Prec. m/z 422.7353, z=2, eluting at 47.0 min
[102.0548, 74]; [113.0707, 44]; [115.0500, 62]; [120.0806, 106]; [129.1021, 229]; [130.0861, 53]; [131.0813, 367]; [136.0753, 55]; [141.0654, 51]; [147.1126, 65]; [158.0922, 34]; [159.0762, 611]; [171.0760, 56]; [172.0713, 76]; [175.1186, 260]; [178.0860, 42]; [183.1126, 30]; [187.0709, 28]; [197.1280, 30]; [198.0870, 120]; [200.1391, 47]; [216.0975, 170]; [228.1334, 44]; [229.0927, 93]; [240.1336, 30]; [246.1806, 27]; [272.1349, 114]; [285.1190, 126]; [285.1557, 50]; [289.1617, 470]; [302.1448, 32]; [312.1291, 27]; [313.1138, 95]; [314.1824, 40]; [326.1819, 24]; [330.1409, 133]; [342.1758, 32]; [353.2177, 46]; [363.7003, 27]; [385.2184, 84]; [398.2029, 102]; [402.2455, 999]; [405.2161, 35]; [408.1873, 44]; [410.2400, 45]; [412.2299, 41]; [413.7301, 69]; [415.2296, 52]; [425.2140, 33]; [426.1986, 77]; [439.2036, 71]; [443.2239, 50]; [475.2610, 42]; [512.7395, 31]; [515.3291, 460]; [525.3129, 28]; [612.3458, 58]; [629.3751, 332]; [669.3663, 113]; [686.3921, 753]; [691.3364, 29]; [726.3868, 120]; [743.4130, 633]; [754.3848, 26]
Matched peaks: 175.1186 -> y1 +R, 289.1617 -> y2 +N, 402.2455 -> y3 +L, 515.3291 -> y4 +L, 629.3751 -> y5 +N, 686.3921 -> y6 +G, 743.4130 -> y7 +G, 159.0762 -> b2 +TG, 216.0975 -> b3 +G, 330.1409 -> b4 +N, 443.2239 -> b5 +L, 158.0922 -> y1-NH3, 272.1349 -> y2-NH3, 385.2184 -> y3-NH3, 612.3458 -> y5-NH3, 669.3663 -> y6-NH3, 726.3868 -> y7-NH3, 363.7003 -> y7-NH3++, 141.0654 -> b2-H2O, 198.0870 -> b3-H2O, 312.1291 -> b4-H2O, 313.1138 -> b4-NH3, 425.2140 -> b5-H2O, 426.1986 -> b5-NH3, 131.0813 -> a2, 302.1448 -> a4, 415.2296 -> a5, 413.7301 -> precursor-H2O++, 115.0500 -> int. GG, 172.0713 -> int. GN, 200.1391 -> int. NL-CO, 228.1334 -> int. NL, 229.0927 -> int. GGN, 285.1557 -> int. GNL, 342.1758 -> int. GGNL
Suggested sequence: TGGNLLNR [99%]
Chemical formula: C34H61N13O12
Monoisotopic mass: 843.4563 Da
Precursor error: -0.3 ppm
Bonds covered: 7 of 7
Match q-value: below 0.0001
Measured neutral mass: 843.456 Da
Residues the ladder does not order: none

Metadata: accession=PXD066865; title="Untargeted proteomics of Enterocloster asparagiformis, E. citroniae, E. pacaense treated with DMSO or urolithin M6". The sample: material: cell lysate; treatment: vehicle (DMSO); time: 4 h. The digestion used trypsin. Acquisition instrument: Orbitrap Fusion.